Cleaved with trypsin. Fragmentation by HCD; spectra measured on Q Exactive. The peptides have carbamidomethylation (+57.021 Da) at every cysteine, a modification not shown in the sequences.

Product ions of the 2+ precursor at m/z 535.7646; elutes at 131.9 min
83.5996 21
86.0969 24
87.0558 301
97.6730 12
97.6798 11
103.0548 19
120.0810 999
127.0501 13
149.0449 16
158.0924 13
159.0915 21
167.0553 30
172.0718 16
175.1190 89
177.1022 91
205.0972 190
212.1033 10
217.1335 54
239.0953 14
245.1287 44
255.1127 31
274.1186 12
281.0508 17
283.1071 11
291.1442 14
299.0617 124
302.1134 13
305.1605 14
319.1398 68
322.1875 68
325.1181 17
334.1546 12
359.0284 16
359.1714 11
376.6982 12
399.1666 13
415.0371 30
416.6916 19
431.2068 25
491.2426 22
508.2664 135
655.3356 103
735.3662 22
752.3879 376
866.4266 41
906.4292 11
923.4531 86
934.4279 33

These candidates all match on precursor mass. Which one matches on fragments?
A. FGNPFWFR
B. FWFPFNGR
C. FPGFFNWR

The answer is A, FGNPFWFR.

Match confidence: confident
What each peak is:
- 120.08: immonium F
- 752.39: y5+
- 87.06: immonium N
- 205.10: b2+
- 508.27: y3+
- 655.34: y4+
- 177.10: a2+
- 175.12: y1+
- 923.45: y7+
- 322.19: y2+
- 319.14: b3+
- 217.13: internal PF-CO
- 245.13: internal PF
- 866.43: y6+
- 431.21: internal PFW
- 491.24: y3-NH3+
- 735.37: y5-NH3+
- 159.09: immonium W
- 172.07: internal GN
- 305.16: y2-NH3+
- 291.14: a3+
- 302.11: b3-NH3+
- 399.17: b4-NH3+
- 158.09: y1-NH3+
- 376.70: y5++
- 334.15: internal FW
- 359.17: internal NPF
- 906.43: y7-NH3+
- 212.10: internal NP